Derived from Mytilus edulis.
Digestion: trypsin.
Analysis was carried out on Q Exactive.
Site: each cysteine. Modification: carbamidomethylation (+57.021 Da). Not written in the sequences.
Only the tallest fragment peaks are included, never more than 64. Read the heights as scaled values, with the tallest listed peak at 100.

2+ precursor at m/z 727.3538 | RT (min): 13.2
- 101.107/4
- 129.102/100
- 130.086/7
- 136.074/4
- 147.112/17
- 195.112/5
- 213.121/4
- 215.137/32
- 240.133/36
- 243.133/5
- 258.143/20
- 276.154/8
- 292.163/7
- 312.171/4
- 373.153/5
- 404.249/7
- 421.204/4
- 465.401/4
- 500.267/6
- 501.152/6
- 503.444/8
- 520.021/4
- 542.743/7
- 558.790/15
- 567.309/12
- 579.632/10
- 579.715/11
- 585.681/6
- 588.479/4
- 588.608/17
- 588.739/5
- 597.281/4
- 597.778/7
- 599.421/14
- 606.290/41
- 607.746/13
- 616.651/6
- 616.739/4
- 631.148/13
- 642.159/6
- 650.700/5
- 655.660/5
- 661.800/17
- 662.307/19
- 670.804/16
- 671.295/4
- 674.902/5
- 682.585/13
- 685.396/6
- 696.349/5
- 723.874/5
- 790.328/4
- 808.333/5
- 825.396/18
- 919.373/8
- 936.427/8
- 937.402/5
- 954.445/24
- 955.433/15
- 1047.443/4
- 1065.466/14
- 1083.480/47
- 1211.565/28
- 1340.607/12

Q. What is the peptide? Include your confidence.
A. IEKEEEEYKEK
Match confidence: 0.99

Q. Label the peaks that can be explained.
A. 101.107 (Imm-K), 129.102 (y1-H2O), 130.086 (y1-NH3), 136.074 (Imm-Y), 147.112 (y1), 215.137 (a2), 243.133 (b2), 258.143 (y2-H2O), 276.154 (y2), 292.163 (int(YK)), 404.249 (y3), 421.204 (int(EYK)), 500.267 (b4), 567.309 (y4), 597.281 (y9-H2O^2+), 597.778 (y9-NH3^2+), 606.290 (y9^2+), 661.800 (y10-H2O^2+), 662.307 (y10-NH3^2+), 670.804 (y10^2+), 696.349 (y5), 825.396 (y6), 936.427 (y7-H2O), 937.402 (y7-NH3), 954.445 (y7), 1065.466 (y8-H2O), 1083.480 (y8), 1211.565 (y9), 1340.607 (y10)

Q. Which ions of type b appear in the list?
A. b2 and b4.

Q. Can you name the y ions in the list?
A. y1, y2, y3, y4, y5, y6, y7, y8, y9 and y10.

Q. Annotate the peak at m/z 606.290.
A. m/z 606.290 is identified as y9^2+, representing the last 9 residues (KEEEEYKEK), charge 2+.